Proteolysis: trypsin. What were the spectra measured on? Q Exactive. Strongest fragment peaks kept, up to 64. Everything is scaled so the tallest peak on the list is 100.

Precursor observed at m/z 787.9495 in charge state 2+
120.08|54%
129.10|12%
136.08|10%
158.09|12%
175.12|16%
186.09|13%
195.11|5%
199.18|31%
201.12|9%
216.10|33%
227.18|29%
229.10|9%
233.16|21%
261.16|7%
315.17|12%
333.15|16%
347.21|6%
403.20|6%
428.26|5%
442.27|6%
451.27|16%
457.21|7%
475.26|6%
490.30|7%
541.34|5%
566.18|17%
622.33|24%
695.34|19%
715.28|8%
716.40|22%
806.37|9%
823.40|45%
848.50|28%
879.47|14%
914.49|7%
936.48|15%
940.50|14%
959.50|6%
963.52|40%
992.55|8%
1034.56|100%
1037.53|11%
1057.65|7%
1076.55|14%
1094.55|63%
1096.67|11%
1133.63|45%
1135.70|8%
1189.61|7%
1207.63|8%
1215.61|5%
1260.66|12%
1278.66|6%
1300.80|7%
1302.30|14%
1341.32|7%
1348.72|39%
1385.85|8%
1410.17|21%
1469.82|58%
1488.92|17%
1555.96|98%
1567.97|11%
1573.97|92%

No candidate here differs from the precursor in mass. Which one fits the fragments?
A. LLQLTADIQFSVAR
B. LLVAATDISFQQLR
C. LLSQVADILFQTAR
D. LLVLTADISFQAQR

C fits best. Matching b and y ions: 3 for A, 3 for B, 12 for C and 3 for D.

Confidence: 99%
Fragment matches:
120.08 → imm(F)
158.09 → y1-NH3
175.12 → y1
199.18 → a2
227.18 → b2
315.17 → int. SQV
347.21 → y3
442.27 → b4
475.26 → y4
541.34 → b5
622.33 → y5
848.50 → y7
963.52 → y8
1034.56 → y9
1133.63 → y10
1348.72 → y12
Apparently also in the isolation window: NAFAC(cam)FDEEAIGTIQEDYLR (3+), giving b2 186.09, b3 333.15, y3 451.27, y5 695.34, y6 823.40, y7 936.48, y8 1037.53, y9 1094.55, y10 1207.63, y11 1278.66